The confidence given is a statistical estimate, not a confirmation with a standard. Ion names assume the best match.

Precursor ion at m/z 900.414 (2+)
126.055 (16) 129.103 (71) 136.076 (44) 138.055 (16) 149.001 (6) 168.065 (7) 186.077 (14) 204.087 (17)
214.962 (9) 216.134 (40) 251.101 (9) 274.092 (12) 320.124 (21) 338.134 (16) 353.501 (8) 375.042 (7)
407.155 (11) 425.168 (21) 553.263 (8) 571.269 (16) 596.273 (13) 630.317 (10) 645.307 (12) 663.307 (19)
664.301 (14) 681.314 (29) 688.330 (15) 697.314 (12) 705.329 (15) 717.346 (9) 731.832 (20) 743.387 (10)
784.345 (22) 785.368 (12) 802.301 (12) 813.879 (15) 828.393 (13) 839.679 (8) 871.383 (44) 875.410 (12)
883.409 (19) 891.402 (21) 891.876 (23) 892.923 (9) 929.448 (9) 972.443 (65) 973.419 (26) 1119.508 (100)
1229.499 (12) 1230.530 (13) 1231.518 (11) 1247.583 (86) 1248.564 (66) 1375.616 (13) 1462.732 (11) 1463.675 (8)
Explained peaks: 596.273 y5, 697.314 y6 +T, 784.345 y7 +S, 871.383 y8 +S, 972.443 y9 +T, 1119.508 y10 +F, 1247.583 y11 +Q, 688.330 y12++ +K, 338.134 b3 +SSY, 425.168 b4 +S, 553.263 b5 +K, 681.314 b6 +Q, 828.393 b7 +F, 929.448 b8 +T, 1230.530 y11-NH3, 320.124 b3-H2O, 407.155 b4-H2O, 663.307 b6-H2O, 664.301 b6-NH3, 891.402 prec-H2O++, 216.134 int. SK, 251.101 int. SY, 136.076 Y immonium
Best match: SSYSKQFTSSTSYNRG
Posterior probability: 99%
Chemical formula: C76H114N22O29
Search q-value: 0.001
From protein: Fibrinogen alpha chain (FGA, P02671)
Protein positions: 577-592
Taxon: Homo sapiens
Precursor neutral mass: 1798.813 Da
Residues whose order the peaks leave open: S1-Y3, S12-G16

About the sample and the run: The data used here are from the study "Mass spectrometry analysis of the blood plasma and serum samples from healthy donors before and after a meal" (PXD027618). Species of origin: Homo sapiens. Healthy donors gave serum before a meal and 3, 5, 7 and 9 h after a meal to follow how microbiota-derived (non-human) peptides in the bloodstream change over time after food intake. Serum peptidomes were searched against a combined human and human-microbiota protein database. Experimental condition: material: blood serum; clinical group: healthy; extract: endogenous peptides (below 10 kDa ultrafiltrate, C18 desalted). Digestion protocol: none (no protease). Tandem mass spectra were obtained on Q Exactive HF.